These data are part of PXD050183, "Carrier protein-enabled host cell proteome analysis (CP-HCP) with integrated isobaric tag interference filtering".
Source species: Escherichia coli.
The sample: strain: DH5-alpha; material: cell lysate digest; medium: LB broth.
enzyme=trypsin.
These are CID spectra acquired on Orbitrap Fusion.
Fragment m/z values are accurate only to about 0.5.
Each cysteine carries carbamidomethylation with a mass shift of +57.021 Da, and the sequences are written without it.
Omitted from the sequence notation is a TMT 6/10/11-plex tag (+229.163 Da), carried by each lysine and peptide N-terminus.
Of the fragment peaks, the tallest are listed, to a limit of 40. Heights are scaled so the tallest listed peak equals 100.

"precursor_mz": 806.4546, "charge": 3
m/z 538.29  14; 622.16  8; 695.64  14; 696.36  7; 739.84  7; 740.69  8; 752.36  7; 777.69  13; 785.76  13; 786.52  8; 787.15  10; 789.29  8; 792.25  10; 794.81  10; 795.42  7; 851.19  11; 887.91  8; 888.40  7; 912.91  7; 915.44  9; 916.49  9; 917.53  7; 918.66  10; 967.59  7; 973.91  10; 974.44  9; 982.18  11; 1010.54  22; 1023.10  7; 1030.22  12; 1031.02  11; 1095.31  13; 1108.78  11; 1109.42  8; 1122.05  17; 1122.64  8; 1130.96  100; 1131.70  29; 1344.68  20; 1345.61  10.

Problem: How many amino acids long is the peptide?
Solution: Residues: 18.

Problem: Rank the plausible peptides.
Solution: {"EIGSTKPAFISQGWGPQR": "confident"}

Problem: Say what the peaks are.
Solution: 538.29 is b6++ | 622.16 is b8++ | 695.64 is b9++ | 752.36 is b10++ | 795.42 is b11++ | 887.91 is b13++ | 915.44 is y8 | 973.91 is y16++ | 1010.54 is y9-H2O | 1030.22 is y17++ | 1122.05 is b17++

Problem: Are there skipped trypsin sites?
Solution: No.

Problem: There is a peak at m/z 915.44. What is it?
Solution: The signal at m/z 915.44 corresponds to y8, namely the last 8 residues (SQGWGPQR), charge 1+.

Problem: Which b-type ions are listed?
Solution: b6, b8, b9, b10, b11, b13 and b17.

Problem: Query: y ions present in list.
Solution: y8, y16 and y17.